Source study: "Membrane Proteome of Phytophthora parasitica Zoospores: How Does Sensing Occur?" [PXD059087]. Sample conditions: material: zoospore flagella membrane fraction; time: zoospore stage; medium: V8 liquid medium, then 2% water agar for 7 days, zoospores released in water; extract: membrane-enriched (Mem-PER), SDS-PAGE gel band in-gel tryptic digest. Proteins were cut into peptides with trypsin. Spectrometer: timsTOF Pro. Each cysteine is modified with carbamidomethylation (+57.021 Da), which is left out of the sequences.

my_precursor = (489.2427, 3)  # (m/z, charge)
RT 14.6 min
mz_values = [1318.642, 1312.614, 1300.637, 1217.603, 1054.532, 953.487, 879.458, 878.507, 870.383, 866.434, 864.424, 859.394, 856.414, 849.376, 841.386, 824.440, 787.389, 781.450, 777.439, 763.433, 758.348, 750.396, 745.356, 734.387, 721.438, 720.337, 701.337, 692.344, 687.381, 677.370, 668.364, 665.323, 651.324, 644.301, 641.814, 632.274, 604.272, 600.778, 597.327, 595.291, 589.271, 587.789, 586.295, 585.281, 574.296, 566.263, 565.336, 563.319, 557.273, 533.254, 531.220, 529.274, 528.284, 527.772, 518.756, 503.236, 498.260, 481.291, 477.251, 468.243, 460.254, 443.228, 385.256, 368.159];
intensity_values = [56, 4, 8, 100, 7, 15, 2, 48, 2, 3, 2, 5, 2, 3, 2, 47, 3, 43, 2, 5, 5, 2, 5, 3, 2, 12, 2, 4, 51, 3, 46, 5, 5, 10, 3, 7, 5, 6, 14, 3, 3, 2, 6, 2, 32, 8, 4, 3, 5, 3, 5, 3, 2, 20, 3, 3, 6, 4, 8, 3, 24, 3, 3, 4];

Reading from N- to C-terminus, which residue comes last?
Arginine, written R.

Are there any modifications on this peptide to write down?
No modification to report.

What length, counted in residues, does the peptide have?
12 amino acid residues.

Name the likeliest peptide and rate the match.
FTYTEHLNPSTR
How sure: 99%

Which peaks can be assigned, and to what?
{"y4": 460.25, "y5": 574.30, "y6": 687.38, "y7": 824.44, "y8": 953.49, "y8^2+": 477.25, "y9": 1054.53, "y9^2+": 527.77, "y10": 1217.60, "y11": 1318.64, "y4-NH3": 443.23, "y5-NH3": 557.27, "y8-H2O^2+": 468.24, "y11-H2O": 1300.64, "TEH internal": 368.16, "YTEH internal": 531.22}

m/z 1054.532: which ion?
The identity of the m/z 1054.532 peak is y9: the last 9 residues (TEHLNPSTR), charge 1+.

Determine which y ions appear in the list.
y4, y5, y6, y7, y8, y9, y10 and y11.